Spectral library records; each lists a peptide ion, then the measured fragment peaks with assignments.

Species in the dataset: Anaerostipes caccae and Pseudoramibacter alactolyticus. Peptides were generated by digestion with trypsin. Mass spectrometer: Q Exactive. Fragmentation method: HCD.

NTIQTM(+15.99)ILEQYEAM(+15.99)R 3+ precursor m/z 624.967
129.102	342	?
136.076	306	Y immonium
147.113	197	?
157.133	168	?
173.129	585	?
185.129	146	?
199.181	852	?
201.123	564	?
216.098	395	b2
226.118	133	?
227.176	729	?
229.119	169	?
248.161	254	?
329.187	188	b3
371.154	139	?
393.193	225	y3
458.236	242	y4-CH4SO
463.590	254	?
522.237	169	y4
606.319	510	?
621.305	295	y5-CH4SO
646.356	215	?
685.303	236	y5
694.876	999	?
705.316	126	b6
719.407	486	?
730.398	655	?
749.364	232	y6-CH4SO
790.419	175	a7
813.362	318	y6
818.415	141	b7
832.489	438	?
833.479	328	?
878.398	423	?
891.469	178	?
931.514	126	?
942.403	273	y7
991.487	136	y8-CH4SO
1047.583	356	?
1048.586	526	?
Conf.: 99%